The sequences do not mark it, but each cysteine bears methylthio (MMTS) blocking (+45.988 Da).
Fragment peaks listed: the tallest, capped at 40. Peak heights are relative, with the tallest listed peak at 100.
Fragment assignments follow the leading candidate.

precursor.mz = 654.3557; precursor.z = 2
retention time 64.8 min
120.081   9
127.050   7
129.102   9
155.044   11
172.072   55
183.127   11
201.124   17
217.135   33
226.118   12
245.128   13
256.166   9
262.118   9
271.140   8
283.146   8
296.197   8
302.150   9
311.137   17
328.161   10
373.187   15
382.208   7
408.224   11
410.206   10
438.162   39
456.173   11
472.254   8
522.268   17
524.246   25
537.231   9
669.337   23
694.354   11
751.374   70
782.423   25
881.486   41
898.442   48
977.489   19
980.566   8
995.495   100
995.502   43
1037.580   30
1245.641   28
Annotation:
408.224: y3
522.268: y4
669.337: y5
782.423: y6
881.486: y7
980.566: y8
1037.580: y9
172.072: b2
271.140: b3
328.161: b4
129.102: y1-H2O
155.044: b2-NH3
311.137: b4-NH3
410.206: b5-NH3
256.166: internal VGV
120.081: F immonium
Candidate: GNVGVVLFNFNK
Match probability: 90%
Modified residues: none; Elemental formula: C61H94N16O16; Error: -5.0 ppm; Share of listed intensity explained: 34%; Backbone bonds with an ion: 8 of 11; Neutral mass: 1306.697 Da

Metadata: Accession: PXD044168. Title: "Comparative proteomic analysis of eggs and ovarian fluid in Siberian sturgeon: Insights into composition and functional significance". The sample material stems from Acipenser baerii. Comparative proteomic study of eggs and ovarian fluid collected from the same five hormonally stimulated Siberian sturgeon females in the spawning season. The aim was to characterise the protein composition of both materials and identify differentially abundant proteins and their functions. Digestion of the proteins employed trypsin. Acquisition was done on Orbitrap Exploris 480.